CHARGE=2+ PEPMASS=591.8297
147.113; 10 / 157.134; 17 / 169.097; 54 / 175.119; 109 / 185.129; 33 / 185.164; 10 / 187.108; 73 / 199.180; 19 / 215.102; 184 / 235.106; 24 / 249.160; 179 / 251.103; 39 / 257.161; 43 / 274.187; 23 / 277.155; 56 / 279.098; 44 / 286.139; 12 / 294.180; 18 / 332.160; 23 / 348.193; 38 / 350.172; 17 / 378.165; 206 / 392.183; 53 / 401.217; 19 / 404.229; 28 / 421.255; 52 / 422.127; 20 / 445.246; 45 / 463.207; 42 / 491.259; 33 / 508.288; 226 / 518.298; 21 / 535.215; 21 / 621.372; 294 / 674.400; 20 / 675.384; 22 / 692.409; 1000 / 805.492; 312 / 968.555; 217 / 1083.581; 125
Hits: {"VDYIALSFVR": 0.99}
PTMs: none
Elemental formula: C56H87N13O15
Calculated monoisotopic mass: 1181.6445 Da
Mass error: +0.3 ppm
Backbone bonds with an ion: 9 of 9
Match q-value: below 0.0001
Observed mass: 1181.645 Da
Order not shown by the fragments: none
Matched peaks:
mz,ion
692.409,y6
805.492,y7
621.372,y5
508.288,y4
968.555,y8
378.165,b3
215.102,b2
249.160,int(YI-CO)
1083.581,y9
175.119,y1
187.108,a2
277.155,int(YI)
392.183,int(DYI)
421.255,y3
279.098,int(DY)
257.161,y2-NH3
251.103,int(DY-CO)
348.193,int(YIA)
185.129,int(IA)
404.229,y3-NH3
235.106,int(SF)
274.187,y2
674.400,y6-H2O
350.172,a3
157.134,int(IA-CO)

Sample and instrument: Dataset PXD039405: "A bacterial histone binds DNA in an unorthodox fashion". Experimental condition: organism: Bdellovibrio bacteriovorus; material: cells; extract: whole cell extract; method: Q Exactive, HCD, 120 min gradient. The proteins underwent trypsin digestion. Precursor fragmentation: HCD.